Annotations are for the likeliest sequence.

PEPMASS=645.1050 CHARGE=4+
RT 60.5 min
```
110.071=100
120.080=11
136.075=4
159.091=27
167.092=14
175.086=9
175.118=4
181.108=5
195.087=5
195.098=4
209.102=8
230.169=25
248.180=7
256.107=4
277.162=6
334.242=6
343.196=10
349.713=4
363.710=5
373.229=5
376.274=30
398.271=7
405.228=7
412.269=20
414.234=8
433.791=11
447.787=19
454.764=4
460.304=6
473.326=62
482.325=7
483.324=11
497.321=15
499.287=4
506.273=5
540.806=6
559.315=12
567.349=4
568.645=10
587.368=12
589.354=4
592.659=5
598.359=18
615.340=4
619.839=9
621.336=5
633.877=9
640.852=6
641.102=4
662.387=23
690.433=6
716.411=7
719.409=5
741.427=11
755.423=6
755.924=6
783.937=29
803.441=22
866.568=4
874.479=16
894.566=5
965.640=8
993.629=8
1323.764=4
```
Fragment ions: 376.274 y1 +K(tmt), 473.326 y2 +P, 587.368 y3 +N, 716.411 y4 +E, 803.441 y5 +S, 874.479 y6 +A, 506.273 y7^2+ +H, 412.269 b5^2+, 894.566 b6 +A, 447.787 b6^2+, 993.629 b7 +V, 497.321 b7^2+, 598.359 b8^2+ +W(ox), 633.877 b9^2+ +A, 1323.764 b10 +G, 662.387 b10^2+, 755.423 b11^2+ +W, 783.937 b12^2+ +G, 568.645 b13^3+ +H, 621.336 b15^3+ +AS, 482.325 b2-NH3, 589.354 b8-H2O^2+, 866.568 a6, 965.640 a7, 640.852 parent-NH3^4+, 167.092 int. GH-CO, 181.108 int. HA-CO, 195.087 int. GH, 209.102 int. HA, 110.071 immonium H, 159.091 immonium W, 230.169 cleaved tag, 641.102 parent-NH3^4+ isotope, 755.924 b11^2+ isotope
Rank 1: (tmt)-RIPVQAVW(ox)AGWGHASENPK(tmt)
Posterior probability: 90%
PTMs: a TMT 6/10/11-plex tag on the N-terminus, oxidation on W8 and a TMT 6/10/11-plex tag on K19
Monoisotopic mass: 2576.4018 Da
Share of listed intensity explained: 73%
Precursor neutral mass: 2576.391 Da
Residues whose order the peaks leave open: R1-Q5

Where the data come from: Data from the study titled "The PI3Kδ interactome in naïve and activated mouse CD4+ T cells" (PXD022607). Sampled organism(s): Mus musculus. Sample conditions: material: CD4+ T cell blasts; extract: streptavidin affinity purification; mixed: p110δ-AviTag vs control pull-down, unstimulated vs TCR-stimulated. Protease: trypsin. Acquired on Q Exactive Plus with HCD.